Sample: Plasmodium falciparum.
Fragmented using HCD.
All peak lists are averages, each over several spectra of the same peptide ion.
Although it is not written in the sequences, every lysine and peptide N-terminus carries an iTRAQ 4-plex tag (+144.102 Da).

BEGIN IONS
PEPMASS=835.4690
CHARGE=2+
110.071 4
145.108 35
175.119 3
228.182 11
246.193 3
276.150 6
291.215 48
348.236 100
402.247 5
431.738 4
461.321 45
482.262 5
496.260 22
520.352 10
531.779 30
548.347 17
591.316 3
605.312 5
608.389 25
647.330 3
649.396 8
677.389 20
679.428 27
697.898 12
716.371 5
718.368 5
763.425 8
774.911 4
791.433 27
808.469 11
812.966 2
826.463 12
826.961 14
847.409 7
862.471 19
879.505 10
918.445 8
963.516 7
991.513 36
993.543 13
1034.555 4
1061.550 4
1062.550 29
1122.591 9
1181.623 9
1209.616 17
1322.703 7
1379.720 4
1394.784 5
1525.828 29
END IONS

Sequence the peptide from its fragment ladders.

The precursor ion (m/z 835.4690, charge 2+) has a neutral mass of 1668.923 Da.

y series, C-terminal residue first, counted from water plus a proton (19.018):
y1 291.215: +272.197 = K(+144.10)
y2 348.236: +57.021 = G
y3 461.321: +113.085 = L/I
y4 608.389: +147.068 = F
y5 679.428: +71.039 = A
y6 808.469: +129.041 = E
y7 879.505: +71.036 = A
y8 993.543: +114.038 = N
y9 1122.591: +129.048 = E
y10 1394.784: +272.193 = K(+144.10)
Between the last y ion and the whole peptide (MH+): 275.15 = M with the terminal +144.10

b-ion series, N-terminus onward, starting at 1.007 (a proton):
b1 276.150: +275.143 = M with the terminal +144.10
b2 548.347: +272.197 = K(+144.10)
b3 677.389: +129.042 = E
b4 791.433: +114.044 = N
b5 862.471: +71.038 = A
b6 991.513: +129.042 = E
b7 1062.550: +71.037 = A
b8 1209.616: +147.066 = F
b9 1322.703: +113.087 = L/I
b10 1379.720: +57.017 = G
Difference between MH+ less water and the last b ion: 272.20 = K(+144.10)

The peptide comes out as MKENAEAFLGK, calculated mass 1668.923 Da. The ladders do not distinguish L from I.

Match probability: 0.99
Ion assignments: {"y2": 348.236, "y1": 291.215, "y3": 461.321, "b6": 991.513, "tag ion": 145.108, "b7^2": 531.779, "b7": 1062.550, "b4": 791.433, "y5": 679.428, "y4": 608.389, "b6^2": 496.260, "b3": 677.389, "b5": 862.471, "b2": 548.347, "b8": 1209.616, "precursor-NH3^2": 826.961, "y8": 993.543, "precursor-H2O^2": 826.463, "y10^2": 697.898, "y6": 808.469, "a2": 520.352, "y7": 879.505, "y9": 1122.591, "a8": 1181.623, "a3": 649.396, "a6": 963.516, "b9": 1322.703, "b1": 276.150, "b8^2": 605.312, "y10": 1394.784, "internal KE": 402.247, "b5^2": 431.738, "a7": 1034.555, "b10": 1379.720}